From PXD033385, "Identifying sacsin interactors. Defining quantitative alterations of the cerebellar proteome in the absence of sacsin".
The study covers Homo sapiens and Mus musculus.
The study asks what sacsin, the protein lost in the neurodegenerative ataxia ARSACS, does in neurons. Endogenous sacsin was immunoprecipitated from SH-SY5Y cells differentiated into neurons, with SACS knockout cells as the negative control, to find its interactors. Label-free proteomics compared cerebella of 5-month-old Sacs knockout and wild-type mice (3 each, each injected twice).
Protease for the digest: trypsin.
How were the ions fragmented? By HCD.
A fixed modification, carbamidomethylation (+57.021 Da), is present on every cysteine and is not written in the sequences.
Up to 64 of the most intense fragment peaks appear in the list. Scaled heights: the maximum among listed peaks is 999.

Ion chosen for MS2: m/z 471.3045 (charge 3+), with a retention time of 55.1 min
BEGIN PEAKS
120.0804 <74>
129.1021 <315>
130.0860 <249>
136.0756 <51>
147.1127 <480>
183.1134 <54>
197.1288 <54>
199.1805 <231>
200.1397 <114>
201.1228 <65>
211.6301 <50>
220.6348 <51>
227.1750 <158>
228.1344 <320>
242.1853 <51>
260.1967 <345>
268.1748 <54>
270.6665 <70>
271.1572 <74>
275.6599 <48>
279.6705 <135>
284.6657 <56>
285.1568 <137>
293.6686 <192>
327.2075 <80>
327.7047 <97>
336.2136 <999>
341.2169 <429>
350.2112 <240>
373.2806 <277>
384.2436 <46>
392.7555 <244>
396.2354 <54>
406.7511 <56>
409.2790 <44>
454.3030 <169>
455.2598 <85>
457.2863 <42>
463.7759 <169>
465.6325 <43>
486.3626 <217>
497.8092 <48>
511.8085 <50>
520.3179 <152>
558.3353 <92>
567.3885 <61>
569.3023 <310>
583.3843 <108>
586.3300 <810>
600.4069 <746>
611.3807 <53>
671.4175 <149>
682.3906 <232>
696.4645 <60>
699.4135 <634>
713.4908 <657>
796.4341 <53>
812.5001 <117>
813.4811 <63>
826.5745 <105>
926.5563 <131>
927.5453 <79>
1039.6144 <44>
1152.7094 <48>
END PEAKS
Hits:
1. KRATEILNLLLK 0.99
Formula: C64H118N18O17
Theoretical neutral mass: 1410.8922 Da
Precursor mass error: -0.4 ppm
Share of listed intensity explained: 76%
Backbone bonds with an ion: 8 of 11
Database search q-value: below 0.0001
Neutral mass: 1410.892 Da
Order not shown by the fragments: K1-T4
Peak labels: y1-H2O (129.1021); y1-NH3 (130.0860); y1 (147.1127); int(IL-CO) (199.1805); int(LN-CO) (200.1397); b4-NH3++ (220.6348); int(IL) (227.1750); int(LN) (228.1344); y2-H2O (242.1853); y2 (260.1967); b2-NH3 (268.1748); b5-H2O++ (284.6657); b5-NH3++ (285.1568); b5++ (293.6686); int(ILN) (341.2169); b6++ (350.2112); y3 (373.2806); b7++ (406.7511); int(ILNL) (454.3030); b8-NH3++ (455.2598); b4 (457.2863); b8++ (463.7759); p-NH3+++ (465.6325); y4 (486.3626); b9++ (520.3179); a5 (558.3353); b5-NH3 (569.3023); y5-NH3 (583.3843); b5 (586.3300); y5 (600.4069); a6 (671.4175); b6-NH3 (682.3906); y6-NH3 (696.4645); b6 (699.4135); y6 (713.4908); b7 (812.5001); y7 (826.5745); b10 (1152.7094)